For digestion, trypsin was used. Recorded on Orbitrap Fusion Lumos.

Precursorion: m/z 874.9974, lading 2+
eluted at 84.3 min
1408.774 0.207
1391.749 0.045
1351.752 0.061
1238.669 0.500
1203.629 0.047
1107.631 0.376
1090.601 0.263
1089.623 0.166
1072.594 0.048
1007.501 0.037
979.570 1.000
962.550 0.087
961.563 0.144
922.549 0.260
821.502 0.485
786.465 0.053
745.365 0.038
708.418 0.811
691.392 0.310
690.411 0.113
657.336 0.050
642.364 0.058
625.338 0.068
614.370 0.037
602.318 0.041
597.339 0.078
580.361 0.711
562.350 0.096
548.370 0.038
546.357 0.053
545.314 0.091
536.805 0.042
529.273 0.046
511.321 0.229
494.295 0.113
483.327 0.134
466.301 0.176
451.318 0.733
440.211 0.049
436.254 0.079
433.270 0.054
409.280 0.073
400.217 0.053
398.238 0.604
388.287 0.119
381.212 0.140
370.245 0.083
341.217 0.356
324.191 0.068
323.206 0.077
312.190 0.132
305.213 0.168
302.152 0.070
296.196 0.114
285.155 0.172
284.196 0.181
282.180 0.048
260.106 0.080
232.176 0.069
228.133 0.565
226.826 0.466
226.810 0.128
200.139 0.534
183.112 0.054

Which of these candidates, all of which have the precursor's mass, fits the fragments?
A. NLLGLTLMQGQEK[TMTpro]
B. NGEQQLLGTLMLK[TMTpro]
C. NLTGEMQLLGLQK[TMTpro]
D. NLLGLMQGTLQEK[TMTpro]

Option D.

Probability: 99%
Fragment annotation: a(2) 200.139; b(2) 228.133; internal MQ 260.106; internal LLG 284.196; internal GLM 302.152; cleaved tag 305.213; b(3)-H2O 323.206; b(3)-NH3 324.191; b(3) 341.217; a(4) 370.245; b(4)-NH3 381.212; b(4) 398.238; internal QGTL 400.217; y(1) 451.318; a(5) 483.327; b(5)-NH3 494.295; b(5) 511.321; y(7)-H2O^2+ 545.314; y(2)-H2O 562.350; y(2) 580.361; a(6) 614.370; b(6)-NH3 625.338; b(6) 642.364; y(3)-H2O 690.411; y(3)-NH3 691.392; y(3) 708.418; y(4) 821.502; y(5) 922.549; y(6)-H2O 961.563; y(6)-NH3 962.550; y(6) 979.570; y(7)-H2O 1089.623; y(7)-NH3 1090.601; y(7) 1107.631; y(8) 1238.669; y(9) 1351.752; y(10)-NH3 1391.749; y(10) 1408.774